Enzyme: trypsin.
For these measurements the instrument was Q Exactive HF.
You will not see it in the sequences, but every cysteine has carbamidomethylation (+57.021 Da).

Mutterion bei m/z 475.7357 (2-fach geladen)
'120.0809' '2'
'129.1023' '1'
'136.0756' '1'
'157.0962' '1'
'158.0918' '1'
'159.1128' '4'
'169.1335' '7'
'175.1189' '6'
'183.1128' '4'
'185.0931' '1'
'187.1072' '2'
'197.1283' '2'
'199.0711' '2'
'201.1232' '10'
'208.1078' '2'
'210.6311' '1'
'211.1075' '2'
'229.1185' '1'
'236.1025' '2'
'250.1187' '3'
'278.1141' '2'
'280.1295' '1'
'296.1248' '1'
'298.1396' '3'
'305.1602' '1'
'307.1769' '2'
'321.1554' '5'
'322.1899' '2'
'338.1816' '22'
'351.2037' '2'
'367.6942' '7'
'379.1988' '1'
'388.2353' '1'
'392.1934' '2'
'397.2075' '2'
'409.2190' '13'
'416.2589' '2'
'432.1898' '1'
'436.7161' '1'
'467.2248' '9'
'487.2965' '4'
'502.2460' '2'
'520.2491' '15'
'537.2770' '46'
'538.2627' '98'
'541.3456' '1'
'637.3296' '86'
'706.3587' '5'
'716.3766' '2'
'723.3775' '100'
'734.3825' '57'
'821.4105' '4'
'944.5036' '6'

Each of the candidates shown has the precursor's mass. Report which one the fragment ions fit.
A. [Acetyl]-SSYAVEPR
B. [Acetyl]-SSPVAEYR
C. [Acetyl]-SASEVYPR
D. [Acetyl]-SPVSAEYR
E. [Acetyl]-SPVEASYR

B, peptide [Acetyl]-SSPVAEYR. Looking at matched b and y ions, we get 4 for A, 8 for B, 2 for C, 5 for D and 3 for E.

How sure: 90%
Annotation: imm(Y) = 136.0756; int. SP-CO = 157.0962; y1-NH3 = 158.0918; int. PV-CO = 169.1335; y1 = 175.1189; int. SP = 185.0931; int. PV = 197.1283; b2-H2O = 199.0711; b3-H2O = 296.1248; y2-NH3 = 321.1554; y2 = 338.1816; y6++ = 367.6942; int. PVAE = 397.2075; y3 = 467.2248; y4-H2O = 520.2491; y4 = 538.2627; y5 = 637.3296; y6-H2O = 716.3766; y6 = 734.3825; y7 = 821.4105